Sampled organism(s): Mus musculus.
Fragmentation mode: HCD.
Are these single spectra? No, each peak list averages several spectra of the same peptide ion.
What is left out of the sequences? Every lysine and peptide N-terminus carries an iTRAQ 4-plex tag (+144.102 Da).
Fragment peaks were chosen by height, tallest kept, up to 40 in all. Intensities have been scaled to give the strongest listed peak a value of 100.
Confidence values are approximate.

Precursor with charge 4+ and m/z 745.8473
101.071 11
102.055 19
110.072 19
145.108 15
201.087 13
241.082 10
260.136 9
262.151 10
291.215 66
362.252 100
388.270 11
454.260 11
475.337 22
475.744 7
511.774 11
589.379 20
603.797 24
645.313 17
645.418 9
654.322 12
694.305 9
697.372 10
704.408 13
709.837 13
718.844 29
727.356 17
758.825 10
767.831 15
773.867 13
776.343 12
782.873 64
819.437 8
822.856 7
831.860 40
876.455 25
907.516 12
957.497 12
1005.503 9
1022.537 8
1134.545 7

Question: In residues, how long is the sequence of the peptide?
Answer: Residue count: 22.

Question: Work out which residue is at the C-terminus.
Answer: Residue: lysine (K).

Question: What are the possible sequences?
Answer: DIKFDDS(+79.97)DTEQIAEEGDDNLAK, 90%; alternatively DIKFDDSDT(+79.97)EQIAEEGDDNLAK, 5%

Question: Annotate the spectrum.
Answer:
m/z 101.07: Imm-Q
m/z 102.06: Imm-E
m/z 145.11: whole tag
m/z 201.09: internal AE
m/z 260.14: b1
m/z 291.22: y1
m/z 362.25: y2
m/z 454.26: b5^2
m/z 475.34: y3
m/z 511.77: b6^2
m/z 589.38: y4
m/z 603.80: b8-H3PO4^2
m/z 645.42: b3
m/z 654.32: b9-H3PO4^2
m/z 694.31: b9-H2O^2
m/z 704.41: y5
m/z 718.84: b10-H3PO4^2
m/z 758.83: b10-H2O^2
m/z 767.83: b10^2
m/z 782.87: b11-H3PO4^2
m/z 819.44: y6
m/z 822.86: b11-H2O^2
m/z 831.86: b11^2
m/z 876.46: y7
m/z 907.52: b5
m/z 1005.50: y8
m/z 1022.54: b6
m/z 1134.55: y9

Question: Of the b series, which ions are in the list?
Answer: b1, b3, b5, b6, b10 and b11.

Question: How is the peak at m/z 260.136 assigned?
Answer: You are looking at b1 at m/z 260.136, which corresponds to the first residue (D), charge 1+.

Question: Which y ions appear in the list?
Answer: y1, y2, y3, y4, y5, y6, y7, y8 and y9.